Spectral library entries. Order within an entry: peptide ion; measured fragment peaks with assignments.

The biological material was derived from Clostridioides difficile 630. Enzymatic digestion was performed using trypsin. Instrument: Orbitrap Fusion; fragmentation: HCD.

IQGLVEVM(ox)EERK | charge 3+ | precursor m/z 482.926
BEGIN PEAKS
pico 1035.51 intens. 8 y8
pico 971.51 intens. 11 y8-CH4SO
pico 936.45 intens. 21 y7
pico 880.48 intens. 14
pico 872.44 intens. 28 y7-CH4SO
pico 864.45 intens. 17
pico 854.44 intens. 7
pico 852.49 intens. 41
pico 847.44 intens. 6
pico 824.51 intens. 6
pico 807.41 intens. 17 y6
pico 800.45 intens. 21
pico 753.42 intens. 19
pico 744.38 intens. 6
pico 743.41 intens. 27 y6-CH4SO
pico 739.41 intens. 8
pico 717.41 intens. 57
pico 708.33 intens. 20 y5
pico 658.34 intens. 10 y11-H2O^2
pico 644.33 intens. 21 y5-CH4SO
pico 640.35 intens. 16
pico 615.30 intens. 7
pico 604.82 intens. 10
pico 604.33 intens. 26
pico 590.83 intens. 9
pico 571.31 intens. 7
pico 561.30 intens. 17 y4
pico 554.28 intens. 6
pico 553.31 intens. 8
pico 518.26 intens. 14 y8^2
pico 510.26 intens. 7
pico 509.27 intens. 8
pico 486.26 intens. 11 y8-CH4SO^2
pico 475.29 intens. 14
pico 469.24 intens. 6
pico 468.72 intens. 7 y7^2
pico 459.72 intens. 10 y7-H2O^2
pico 458.22 intens. 9
pico 450.26 intens. 21
pico 449.23 intens. 6
pico 440.22 intens. 9
pico 439.90 intens. 10
pico 432.26 intens. 6 y3
pico 427.73 intens. 7
pico 411.56 intens. 7
pico 404.20 intens. 6 y6^2
pico 400.73 intens. 18
pico 397.22 intens. 9
pico 381.21 intens. 9
pico 377.22 intens. 8
pico 373.85 intens. 7
pico 372.20 intens. 6
pico 362.73 intens. 6
pico 361.25 intens. 5
pico 360.20 intens. 5
pico 353.22 intens. 11
pico 327.13 intens. 5
pico 310.17 intens. 6
pico 305.18 intens. 6
pico 303.21 intens. 10 y2
pico 299.17 intens. 15 b3
pico 271.18 intens. 6 a3
pico 270.18 intens. 9
pico 260.20 intens. 8
pico 254.15 intens. 10
pico 247.11 intens. 14
pico 244.13 intens. 7
pico 243.13 intens. 7
pico 242.19 intens. 4
pico 242.15 intens. 10 b2
pico 230.08 intens. 10
pico 229.12 intens. 13
pico 226.15 intens. 8
pico 225.12 intens. 6 b2-NH3
pico 220.11 intens. 6
pico 216.10 intens. 6
pico 215.14 intens. 11
pico 210.12 intens. 6
pico 201.12 intens. 9
pico 198.09 intens. 6
pico 197.13 intens. 12
pico 187.14 intens. 6
pico 187.11 intens. 13
pico 186.09 intens. 7
pico 185.16 intens. 9
pico 183.11 intens. 13
pico 175.12 intens. 8
pico 173.45 intens. 7
pico 173.43 intens. 54
pico 173.13 intens. 5
pico 171.99 intens. 4
pico 171.11 intens. 14
pico 166.09 intens. 100
pico 159.11 intens. 7
pico 155.12 intens. 11
pico 147.11 intens. 27 y1
END PEAKS
Confidence: confident

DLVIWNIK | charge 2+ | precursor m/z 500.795
BEGIN PEAKS
pico 796.38 intens. 7
pico 772.48 intens. 15 y6
pico 673.40 intens. 28 y5
pico 560.32 intens. 22 y4
pico 513.27 intens. 7
pico 465.00 intens. 7
pico 414.21 intens. 18 internal IWN
pico 409.10 intens. 7
pico 374.24 intens. 19 y3
pico 328.19 intens. 12 b3
pico 301.13 intens. 17 internal WN
pico 300.17 intens. 10 internal IW
pico 260.20 intens. 12 y2
pico 238.29 intens. 7
pico 231.24 intens. 5
pico 229.12 intens. 34 b2
pico 215.69 intens. 5
pico 213.16 intens. 6 internal LV
pico 201.12 intens. 100 a2
pico 185.17 intens. 11 internal LV-CO
pico 183.11 intens. 7
pico 173.45 intens. 25
pico 173.43 intens. 68
pico 147.11 intens. 7 y1
END PEAKS
Confidence: confident

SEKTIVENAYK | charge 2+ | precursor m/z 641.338
BEGIN PEAKS
pico 1065.62 intens. 10
pico 947.43 intens. 9
pico 937.52 intens. 36 y8
pico 836.46 intens. 21 y7
pico 723.37 intens. 20 y6
pico 624.30 intens. 15 y5
pico 595.82 intens. 8
pico 495.26 intens. 11 y4
pico 428.22 intens. 9 b4-H2O
pico 401.07 intens. 8
pico 310.18 intens. 12 y2
pico 240.13 intens. 11
pico 216.78 intens. 7
pico 189.09 intens. 16 a2
pico 175.12 intens. 8
pico 173.44 intens. 100
pico 147.11 intens. 8 y1
END PEAKS
Confidence: confident

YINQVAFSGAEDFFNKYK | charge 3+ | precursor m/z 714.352
BEGIN PEAKS
pico 1763.05 intens. 4
pico 1623.80 intens. 5
pico 1534.69 intens. 4
pico 1523.72 intens. 18 y13
pico 1452.69 intens. 19 y12
pico 1435.67 intens. 4 y12-NH3
pico 1307.64 intens. 8
pico 1305.61 intens. 28 y11
pico 1289.57 intens. 4
pico 1288.61 intens. 4 y11-NH3
pico 1220.60 intens. 6
pico 1218.58 intens. 18 y10
pico 1161.57 intens. 11 y9
pico 1159.53 intens. 5
pico 1090.52 intens. 15 y8
pico 1080.63 intens. 5
pico 1074.54 intens. 5
pico 1072.49 intens. 8 y8-H2O
pico 1059.49 intens. 7
pico 1022.55 intens. 3
pico 1016.46 intens. 4
pico 993.50 intens. 4
pico 967.53 intens. 8
pico 961.47 intens. 18 y7
pico 944.45 intens. 6 y7-NH3
pico 931.01 intens. 9
pico 917.96 intens. 5
pico 906.42 intens. 4 b8-NH3
pico 874.46 intens. 11
pico 846.46 intens. 15 y6
pico 824.41 intens. 4
pico 820.40 intens. 6
pico 819.41 intens. 27 b7-NH3
pico 811.90 intens. 5 y14^2
pico 801.41 intens. 4
pico 762.36 intens. 9 y13^2
pico 755.40 intens. 32
pico 754.31 intens. 7
pico 745.42 intens. 4
pico 744.38 intens. 4
pico 726.85 intens. 10 y12^2
pico 718.35 intens. 4
pico 700.38 intens. 8
pico 699.38 intens. 16 y5
pico 694.37 intens. 3
pico 693.71 intens. 10
pico 688.03 intens. 7
pico 672.36 intens. 4
pico 666.70 intens. 5
pico 663.85 intens. 11
pico 655.33 intens. 11
pico 653.81 intens. 10
pico 653.30 intens. 12 y11^2
pico 644.32 intens. 4
pico 630.86 intens. 3
pico 622.34 intens. 4
pico 618.33 intens. 6 b5
pico 617.87 intens. 9
pico 609.79 intens. 7 y10^2
pico 609.36 intens. 11
pico 607.24 intens. 5
pico 596.35 intens. 6
pico 552.31 intens. 11 y4
pico 519.26 intens. 5 b4
pico 509.26 intens. 4
pico 438.27 intens. 8 y3
pico 413.22 intens. 10 internal NQVA
pico 408.23 intens. 5
pico 396.19 intens. 11
pico 391.20 intens. 9 b3
pico 378.18 intens. 5
pico 356.19 intens. 4 internal INQ
pico 342.18 intens. 31 internal NQV
pico 325.15 intens. 8
pico 310.18 intens. 16 y2
pico 308.13 intens. 5
pico 297.16 intens. 5
pico 277.15 intens. 24 b2
pico 255.15 intens. 6
pico 249.16 intens. 100 a2
pico 247.14 intens. 5
pico 243.14 intens. 5
pico 243.11 intens. 55 internal NQ
pico 235.11 intens. 7 internal FS
pico 228.13 intens. 9 internal IN
pico 226.08 intens. 18
pico 219.11 intens. 6 internal AF
pico 216.10 intens. 4 internal SGA
pico 215.14 intens. 10
pico 209.06 intens. 6
pico 200.14 intens. 6 internal IN-CO
pico 197.13 intens. 5
pico 191.12 intens. 13 internal AF-CO
pico 186.12 intens. 5
pico 175.12 intens. 7
pico 173.43 intens. 51
pico 171.11 intens. 4 internal VA
pico 159.09 intens. 5
pico 155.12 intens. 10
pico 147.11 intens. 8 y1
END PEAKS
Confidence: confident